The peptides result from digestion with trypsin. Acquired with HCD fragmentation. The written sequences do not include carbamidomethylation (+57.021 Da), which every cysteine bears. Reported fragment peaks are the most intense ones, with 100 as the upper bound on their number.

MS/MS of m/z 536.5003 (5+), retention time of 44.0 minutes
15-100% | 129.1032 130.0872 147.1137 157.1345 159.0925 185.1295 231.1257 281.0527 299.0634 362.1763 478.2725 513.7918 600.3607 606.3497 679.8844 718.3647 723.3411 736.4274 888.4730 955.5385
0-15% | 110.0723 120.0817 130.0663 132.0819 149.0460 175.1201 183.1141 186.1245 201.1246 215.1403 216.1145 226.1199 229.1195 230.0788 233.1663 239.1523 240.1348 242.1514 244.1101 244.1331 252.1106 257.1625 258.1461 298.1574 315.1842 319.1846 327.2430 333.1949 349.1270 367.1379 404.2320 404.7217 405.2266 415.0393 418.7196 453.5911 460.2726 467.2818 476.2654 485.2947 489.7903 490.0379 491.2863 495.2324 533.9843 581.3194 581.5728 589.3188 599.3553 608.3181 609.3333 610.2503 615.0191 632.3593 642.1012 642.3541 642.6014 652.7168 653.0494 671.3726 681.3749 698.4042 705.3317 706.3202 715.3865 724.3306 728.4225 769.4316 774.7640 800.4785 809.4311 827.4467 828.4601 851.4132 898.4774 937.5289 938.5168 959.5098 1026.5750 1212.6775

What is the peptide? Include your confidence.
1. LDKHNDLGWKLFGKAPLRENAQK [near certain]

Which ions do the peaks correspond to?
- 147.1137: y1
- 955.5385: y8
- 478.2725: y8++
- 319.1846: y8+++
- 1026.5750: y9
- 513.7918: y9++
- 606.3497: y11++
- 679.8844: y12++
- 453.5911: y12+++
- 736.4274: y13++
- 491.2863: y13+++
- 800.4785: y14++
- 533.9843: y14+++
- 615.0191: y16+++
- 652.7168: y17+++
- 774.7640: y20+++
- 229.1195: b2
- 608.3181: b5
- 723.3411: b6
- 362.1763: b6++
- 418.7196: b7++
- 129.1032: y1-H2O
- 130.0872: y1-NH3
- 257.1625: y2-H2O
- 258.1461: y2-NH3
- 937.5289: y8-H2O
- 938.5168: y8-NH3
- 671.3726: y12-NH3++
- 476.2654: b4-H2O
- 705.3317: b6-H2O
- 706.3202: b6-NH3
- 201.1246: a2
- 333.1949: int(FGK)
- 367.1379: int(HND)
- 404.2320: int(FGKA)
- 495.2324: int(DKHN)
- 681.3749: int(PLRENA)
- 110.0723: imm(H)
- 120.0817: imm(F)
- 159.0925: imm(W)
- 653.0494: y17+++ isotope

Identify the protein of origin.
TBC1 domain family member 14 (TBC1D14, Q9P2M4), residues 252 to 274.